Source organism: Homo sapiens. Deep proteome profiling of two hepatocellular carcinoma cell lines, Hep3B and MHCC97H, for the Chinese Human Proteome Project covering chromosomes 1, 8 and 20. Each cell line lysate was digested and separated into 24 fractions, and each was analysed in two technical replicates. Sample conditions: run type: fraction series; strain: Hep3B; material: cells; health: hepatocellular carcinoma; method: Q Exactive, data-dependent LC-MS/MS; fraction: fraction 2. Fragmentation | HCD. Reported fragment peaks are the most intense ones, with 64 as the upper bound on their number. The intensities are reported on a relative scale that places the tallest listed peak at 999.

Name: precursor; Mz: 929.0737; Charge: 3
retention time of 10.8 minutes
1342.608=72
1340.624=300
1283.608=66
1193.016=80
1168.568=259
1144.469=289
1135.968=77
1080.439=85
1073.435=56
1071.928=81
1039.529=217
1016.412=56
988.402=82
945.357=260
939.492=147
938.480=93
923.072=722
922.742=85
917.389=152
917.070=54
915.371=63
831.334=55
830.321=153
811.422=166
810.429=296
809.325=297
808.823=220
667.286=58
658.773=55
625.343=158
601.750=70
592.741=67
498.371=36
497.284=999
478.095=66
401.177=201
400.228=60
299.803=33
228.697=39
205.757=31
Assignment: REDGNEEDKENQGDETQGQQPPQR as its M+1 isotope (90%)
Elemental formula: C108H170N38O49 | Explained intensity: 83% | Protein: Y-box-binding protein 1 (YBX1, P67809) | Neutral mass: 2784.199 Da (M+1 peak) | Residues whose order the peaks leave open: R1-D3, G4-E7, P22-R24
Matched peaks: y3+ 400.228, y4+ 497.284, y5+ 625.343, y7+ 810.429, y8+ 938.480, y9+ 1039.529, y10+ 1168.568, y11+ 1283.608, y12+ 1340.624, b3+ 401.177, b7+ 830.321, b8+ 945.357, b9+ 1073.435, b10++ 601.750, b11++ 658.773, b14++ 808.823, b18++ 1016.412, b19++ 1080.439, b20++ 1144.469, b10-H2O++ 592.741, b16-NH3++ 915.371, b19-NH3++ 1071.928, b20-NH3++ 1135.968, parent-H2O+++ 922.742, parent-NH3+++ 923.072, b14++ iso1 809.325